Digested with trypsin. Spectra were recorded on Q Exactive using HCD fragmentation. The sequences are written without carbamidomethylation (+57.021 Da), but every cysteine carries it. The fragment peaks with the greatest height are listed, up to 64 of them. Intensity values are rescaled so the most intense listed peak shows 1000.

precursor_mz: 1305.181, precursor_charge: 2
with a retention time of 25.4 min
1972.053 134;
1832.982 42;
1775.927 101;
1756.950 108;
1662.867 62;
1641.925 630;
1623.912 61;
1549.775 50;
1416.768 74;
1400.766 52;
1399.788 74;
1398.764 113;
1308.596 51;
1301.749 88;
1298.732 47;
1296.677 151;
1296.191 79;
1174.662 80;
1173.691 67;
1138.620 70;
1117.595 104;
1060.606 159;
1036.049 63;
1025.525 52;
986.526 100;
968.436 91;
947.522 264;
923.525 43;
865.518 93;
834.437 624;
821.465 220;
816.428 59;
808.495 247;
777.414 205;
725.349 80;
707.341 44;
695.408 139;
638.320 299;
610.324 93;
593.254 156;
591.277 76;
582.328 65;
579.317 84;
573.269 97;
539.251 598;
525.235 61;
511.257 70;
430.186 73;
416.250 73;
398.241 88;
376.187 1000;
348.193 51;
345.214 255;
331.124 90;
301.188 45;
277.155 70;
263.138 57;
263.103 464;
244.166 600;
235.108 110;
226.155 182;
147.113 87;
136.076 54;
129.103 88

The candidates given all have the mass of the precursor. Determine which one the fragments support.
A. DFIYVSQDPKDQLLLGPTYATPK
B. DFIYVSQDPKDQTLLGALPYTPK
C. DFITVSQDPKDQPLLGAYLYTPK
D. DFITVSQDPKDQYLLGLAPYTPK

Which one? A, DFIYVSQDPKDQLLLGPTYATPK. Ion matches (b and y): 25 for A, 20 for B, 6 for C and 6 for D.

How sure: secure
Interpreted peaks:
m/z 147.11: y1
m/z 244.17: y2
m/z 345.21: y3
m/z 416.25: y4
m/z 579.32: y5
m/z 777.41: y7
m/z 834.44: y8
m/z 947.52: y9
m/z 1060.61: y10
m/z 1173.69: y11
m/z 1301.75: y12
m/z 1416.77: y13
m/z 1641.93: y15
m/z 821.47: y15++
m/z 1756.95: y16
m/z 1972.05: y18
m/z 986.53: y18++
m/z 1117.60: y20++
m/z 263.10: b2
m/z 376.19: b3
m/z 539.25: b4
m/z 638.32: b5
m/z 725.35: b6
m/z 968.44: b8
m/z 1775.93: b15
m/z 129.10: y1-H2O
m/z 226.16: y2-H2O
m/z 398.24: y4-H2O
m/z 816.43: y8-H2O
m/z 1398.76: y13-H2O
m/z 1623.91: y15-H2O
m/z 707.34: b6-H2O
m/z 235.11: a2
m/z 348.19: a3
m/z 511.26: a4
m/z 610.32: a5
m/z 1296.68: p-NH3++
m/z 263.14: internal YV
m/z 277.16: internal IY
m/z 331.12: internal SQD
m/z 582.33: internal PKDQL
m/z 695.41: internal PKDQLL
m/z 136.08: imm. Y